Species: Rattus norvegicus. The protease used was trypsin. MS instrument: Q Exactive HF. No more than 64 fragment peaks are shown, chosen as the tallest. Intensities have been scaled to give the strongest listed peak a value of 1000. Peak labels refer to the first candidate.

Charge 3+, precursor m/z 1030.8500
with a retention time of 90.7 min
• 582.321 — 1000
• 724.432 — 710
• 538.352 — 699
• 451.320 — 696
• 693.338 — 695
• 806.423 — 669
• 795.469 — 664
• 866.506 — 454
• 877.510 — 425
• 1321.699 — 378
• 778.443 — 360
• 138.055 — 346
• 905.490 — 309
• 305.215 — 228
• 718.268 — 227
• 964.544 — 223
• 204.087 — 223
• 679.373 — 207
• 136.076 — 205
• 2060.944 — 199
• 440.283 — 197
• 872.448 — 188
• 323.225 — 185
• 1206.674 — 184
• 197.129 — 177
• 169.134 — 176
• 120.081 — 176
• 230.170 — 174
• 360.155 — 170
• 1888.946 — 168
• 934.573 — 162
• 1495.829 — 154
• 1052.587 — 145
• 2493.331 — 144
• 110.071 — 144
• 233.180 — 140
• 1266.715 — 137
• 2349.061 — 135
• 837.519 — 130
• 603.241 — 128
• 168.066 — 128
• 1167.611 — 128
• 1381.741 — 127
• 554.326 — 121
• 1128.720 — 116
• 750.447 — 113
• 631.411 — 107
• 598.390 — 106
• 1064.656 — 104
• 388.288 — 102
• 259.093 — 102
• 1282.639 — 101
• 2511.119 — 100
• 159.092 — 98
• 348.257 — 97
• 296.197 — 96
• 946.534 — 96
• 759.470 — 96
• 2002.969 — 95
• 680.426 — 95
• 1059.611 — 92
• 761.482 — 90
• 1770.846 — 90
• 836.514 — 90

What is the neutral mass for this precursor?
3089.528 Da, found by subtracting 1.00728 from the m/z and multiplying the difference by 3.

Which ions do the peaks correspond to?
y1 +K[TMTpro] at 451.32, y2 +S at 538.35, y3 +W at 724.43, y4 +A at 795.47, y5 +A at 866.51, y6 +W at 1052.59, y7 +D at 1167.61, y8 +D at 1282.64, b2 +[TMTpro]-NY at 582.32, b3 +P at 679.37, b4 +V at 778.44, b5 +V at 877.51, b6 +S at 964.54, b8 +IE at 1206.67, b9 +D at 1321.70, b6-H2O at 946.53, b7-H2O at 1059.61, a2 at 554.33, a4 at 750.45, int(PV-CO) at 169.13, int(PV) at 197.13, int(PVV) at 296.20, int(DPF) at 360.16, int(PFDQD) at 603.24, int(PFDQDD) at 718.27, F immonium at 120.08, Y immonium at 136.08, W immonium at 159.09, intact tag at 305.22

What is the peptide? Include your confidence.
[TMTpro]-NYPVVSIEDPFDQDDWAAWSK[TMTpro]
Confidence in the match: 99%
Probably co-isolated: [TMTpro]-SDADLVGGGEDGDDYDDDDYDDIDSDRFPVNK[TMTpro] [z=4] - b4 at 693.34, y4 at 761.48, b5 at 806.42, b6 at 905.49, y6 at 1064.66, y8 at 1266.72, y9 at 1381.74, y14 at 2002.97, y18 at 2511.12